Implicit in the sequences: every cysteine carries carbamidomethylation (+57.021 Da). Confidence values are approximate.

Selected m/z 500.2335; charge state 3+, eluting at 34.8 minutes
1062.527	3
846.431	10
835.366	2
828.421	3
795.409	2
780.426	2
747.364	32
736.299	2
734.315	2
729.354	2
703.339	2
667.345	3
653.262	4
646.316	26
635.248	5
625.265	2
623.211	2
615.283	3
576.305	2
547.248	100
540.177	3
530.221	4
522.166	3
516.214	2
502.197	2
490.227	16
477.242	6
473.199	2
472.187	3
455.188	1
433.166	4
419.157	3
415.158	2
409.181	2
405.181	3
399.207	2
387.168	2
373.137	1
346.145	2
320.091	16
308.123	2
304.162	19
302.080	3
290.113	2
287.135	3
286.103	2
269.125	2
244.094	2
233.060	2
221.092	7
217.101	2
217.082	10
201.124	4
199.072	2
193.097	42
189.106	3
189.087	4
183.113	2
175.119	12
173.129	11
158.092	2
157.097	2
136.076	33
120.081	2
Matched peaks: 175.119 y1 +R, 304.162 y2 +E, 490.227 y4 +GE, 547.248 y5 +G, 646.316 y6 +V, 747.364 y7 +T, 846.431 y8 +V, 540.177 b4, 653.262 b5 +I, 158.092 y1-17, 287.135 y2-17, 473.199 y4-17, 530.221 y5-17, 729.354 y7-18, 828.421 y8-18, 522.166 b4-18, 635.248 b5-18, 734.315 b6-18, 835.366 b7-18, 625.265 a5, 157.097 int(VG), 173.129 int(VT-28), 183.113 int(VT-18), 189.087 int(SE-28), 199.072 int(SE-18), 201.124 int(VT), 217.082 int(SE), 244.094 int(GGE), 373.137 int(GGEE), 136.076 Imm-Y
Peptide call: YSECIVTVGGEER
Reliability: 99%
Calculated monoisotopic mass: 1497.6770 Da | Cleavages seen: 8 of 12 | Source protein: Gigaxonin (GAN, Q9H2C0) | Position in protein: 271-283 | Protein's organism: Homo sapiens

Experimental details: Sample: Homo sapiens. Fragmentation was carried out by HCD.